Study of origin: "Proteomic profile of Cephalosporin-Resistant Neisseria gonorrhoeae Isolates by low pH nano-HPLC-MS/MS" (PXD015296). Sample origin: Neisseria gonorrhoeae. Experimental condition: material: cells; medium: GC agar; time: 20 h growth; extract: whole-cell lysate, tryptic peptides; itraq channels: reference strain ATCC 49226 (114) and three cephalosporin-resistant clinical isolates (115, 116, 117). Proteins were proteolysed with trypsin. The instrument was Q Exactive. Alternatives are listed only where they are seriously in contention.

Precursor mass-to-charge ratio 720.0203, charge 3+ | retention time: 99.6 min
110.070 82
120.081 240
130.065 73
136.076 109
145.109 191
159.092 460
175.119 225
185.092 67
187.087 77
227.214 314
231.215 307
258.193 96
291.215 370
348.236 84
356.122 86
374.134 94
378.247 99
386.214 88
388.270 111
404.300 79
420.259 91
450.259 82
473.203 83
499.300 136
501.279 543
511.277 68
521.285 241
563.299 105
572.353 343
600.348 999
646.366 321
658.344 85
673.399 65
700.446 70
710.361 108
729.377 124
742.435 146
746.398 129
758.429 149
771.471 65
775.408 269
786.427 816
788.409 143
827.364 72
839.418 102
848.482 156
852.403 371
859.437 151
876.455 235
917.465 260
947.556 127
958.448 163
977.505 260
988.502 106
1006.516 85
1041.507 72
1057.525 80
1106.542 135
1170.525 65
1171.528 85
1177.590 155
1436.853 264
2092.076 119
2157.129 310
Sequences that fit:
1) (+144.10)-LEGGVWMAETTEFLQM(+15.99)R, probability 99%
Mods: an iTRAQ 4-plex tag on the N-terminus and oxidation on M16
Error: +1.6 ppm
Explained intensity: 54%
Backbone bonds with an ion: 11 of 16
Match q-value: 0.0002
Source protein: 3-methyl-2-oxobutanoate hydroxymethyltransferase (panB, Q5F9F9)
Species: Neisseria gonorrhoeae
Precursor neutral mass: 2157.039 Da
Order taken from the database: E2-G4, L14-M16
Annotated peaks:
  120.081 imm(F)
  145.109 intact tag
  159.092 imm(W)
  175.119 y1
  258.193 b1
  386.214 y3-CH4SO
  499.300 y4-CH4SO
  501.279 b4
  563.299 y4
  572.353 a5
  600.348 b5
  646.366 y5-CH4SO
  710.361 y5
  758.429 a6
  775.408 y6-CH4SO
  786.427 b6
  839.418 y6
  876.455 y7-CH4SO
  917.465 b7
  977.505 y8-CH4SO
  988.502 b8
  1041.507 y8
  1106.542 y9-CH4SO
  1177.590 y10-CH4SO